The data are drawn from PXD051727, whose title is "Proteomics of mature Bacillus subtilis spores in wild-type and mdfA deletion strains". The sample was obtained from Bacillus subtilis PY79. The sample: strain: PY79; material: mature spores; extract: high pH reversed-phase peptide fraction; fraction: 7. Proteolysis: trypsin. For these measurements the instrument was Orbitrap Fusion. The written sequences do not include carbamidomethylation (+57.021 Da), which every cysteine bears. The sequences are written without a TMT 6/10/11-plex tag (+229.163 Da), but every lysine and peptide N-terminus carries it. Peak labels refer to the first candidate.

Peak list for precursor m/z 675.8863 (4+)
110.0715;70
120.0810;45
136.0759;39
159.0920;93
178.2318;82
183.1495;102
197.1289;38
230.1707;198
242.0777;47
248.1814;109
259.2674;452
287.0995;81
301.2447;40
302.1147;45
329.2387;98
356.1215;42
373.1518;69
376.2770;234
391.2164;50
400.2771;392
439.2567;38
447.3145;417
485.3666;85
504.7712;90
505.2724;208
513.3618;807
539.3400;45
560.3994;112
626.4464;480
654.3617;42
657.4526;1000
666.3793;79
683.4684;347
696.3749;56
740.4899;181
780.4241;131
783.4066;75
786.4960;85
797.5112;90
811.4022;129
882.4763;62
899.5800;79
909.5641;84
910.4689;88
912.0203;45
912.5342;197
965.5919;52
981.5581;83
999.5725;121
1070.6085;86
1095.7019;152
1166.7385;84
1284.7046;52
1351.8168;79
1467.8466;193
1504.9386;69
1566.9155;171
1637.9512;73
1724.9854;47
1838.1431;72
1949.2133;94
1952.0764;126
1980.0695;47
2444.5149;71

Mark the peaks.
376.2770 -> y1, 447.3145 -> y2, 560.3994 -> y3, 657.4526 -> y4, 786.4960 -> y5, 899.5800 -> y6, 329.2387 -> b1, 400.2771 -> b2, 513.3618 -> b3, 626.4464 -> b4, 683.4684 -> b5, 740.4899 -> b6, 797.5112 -> b7, 912.5342 -> b8, 999.5725 -> b9, 1070.6085 -> b10, 1284.7046 -> b12, 1095.7019 -> y8-CH4SO, 1166.7385 -> y9-CH4SO, 1467.8466 -> y11-CH4SO, 1566.9155 -> y12-CH4SO, 1637.9512 -> y13-CH4SO, 1724.9854 -> y14-CH4SO, 981.5581 -> b9-H2O, 1980.0695 -> b18-CH4SO, 301.2447 -> a1, 485.3666 -> a3, 287.0995 -> GGGD internal, 302.1147 -> DW internal, 373.1518 -> DWA internal, 159.0920 -> immonium W, 230.1707 -> cleaved tag

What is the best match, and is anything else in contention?
VAILGGGDSAVDWALM[Oxidation]LEPIAK (confidence 90%)

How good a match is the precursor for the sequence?
The calculated m/z comes out at 675.8816, for an error of +6.9 ppm.

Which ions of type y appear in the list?
y1, y2, y3, y4, y5 and y6.

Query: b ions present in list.
b1, b2, b3, b4, b5, b6, b7, b8, b9, b10 and b12.